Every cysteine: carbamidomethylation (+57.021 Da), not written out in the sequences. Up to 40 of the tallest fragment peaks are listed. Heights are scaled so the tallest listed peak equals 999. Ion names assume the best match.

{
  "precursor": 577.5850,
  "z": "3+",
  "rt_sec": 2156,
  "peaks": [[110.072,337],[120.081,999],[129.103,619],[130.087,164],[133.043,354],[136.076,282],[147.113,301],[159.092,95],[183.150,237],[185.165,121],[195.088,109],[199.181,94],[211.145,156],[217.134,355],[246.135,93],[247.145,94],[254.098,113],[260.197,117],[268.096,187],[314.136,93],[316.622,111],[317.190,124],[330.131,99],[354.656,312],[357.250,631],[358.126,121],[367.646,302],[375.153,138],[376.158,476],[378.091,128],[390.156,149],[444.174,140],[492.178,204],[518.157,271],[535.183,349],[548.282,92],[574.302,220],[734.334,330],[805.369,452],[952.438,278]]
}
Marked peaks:
110.072 imm. H
120.081 imm. F
129.103 y1-H2O
130.087 y1-NH3
133.043 imm. C(cam)
147.113 y1
183.150 internal PL-CO
195.088 internal GH
211.145 internal PL
260.197 y2
268.096 b4^2+
316.622 b5^2+
357.250 y3
375.153 b3
378.091 internal CGC
390.156 b6^2+
535.183 b4
574.302 y5
734.334 y6
805.369 y7
952.438 y8
Best candidate: [Carbamyl]-HGHCPFFACGCPLK - more likely than not, 65%
Neutral mass: 1729.733 Da

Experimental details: Material from Actinia fragacea was analysed. Experimental condition: extract: SDT buffer protein extract, trypsin digest. Enzyme: trypsin. Instrument: Q Exactive HF; fragmentation: HCD.